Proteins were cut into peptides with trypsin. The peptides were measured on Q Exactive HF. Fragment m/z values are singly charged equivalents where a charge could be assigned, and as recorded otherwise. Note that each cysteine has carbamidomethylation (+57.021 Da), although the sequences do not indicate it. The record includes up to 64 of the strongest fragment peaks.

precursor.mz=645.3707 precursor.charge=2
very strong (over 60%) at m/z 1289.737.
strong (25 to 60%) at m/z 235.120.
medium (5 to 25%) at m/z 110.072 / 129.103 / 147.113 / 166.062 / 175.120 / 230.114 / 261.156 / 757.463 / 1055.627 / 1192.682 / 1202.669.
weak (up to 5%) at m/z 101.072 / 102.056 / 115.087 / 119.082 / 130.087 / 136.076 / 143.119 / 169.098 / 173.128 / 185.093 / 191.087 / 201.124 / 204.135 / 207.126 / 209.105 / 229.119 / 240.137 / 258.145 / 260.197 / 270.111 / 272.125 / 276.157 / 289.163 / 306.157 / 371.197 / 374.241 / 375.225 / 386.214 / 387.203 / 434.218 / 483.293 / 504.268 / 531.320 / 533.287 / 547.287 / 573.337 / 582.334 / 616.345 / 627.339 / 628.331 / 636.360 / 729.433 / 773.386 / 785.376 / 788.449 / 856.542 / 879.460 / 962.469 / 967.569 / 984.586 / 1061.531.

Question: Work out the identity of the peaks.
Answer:
101.072: Imm-Q
110.072: Imm-H
129.103: y1-H2O
130.087: y1-NH3
147.113: y1
204.135: y2
207.126: a2
235.120: b2
261.156: y3
306.157: b3
374.241: y4
386.214: b8-NH3++
434.218: b4
533.287: b5
573.337: y6
757.463: y8
788.449: b8
967.569: y10-NH3
984.586: y10
1055.627: y11
1192.682: y12
1289.737: prec

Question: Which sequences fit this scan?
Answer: PHAQVLAAQLGGK (high, 99%)

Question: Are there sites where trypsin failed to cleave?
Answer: Zero.

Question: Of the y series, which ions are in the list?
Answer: y1, y2, y3, y4, y6, y8, y10, y11 and y12.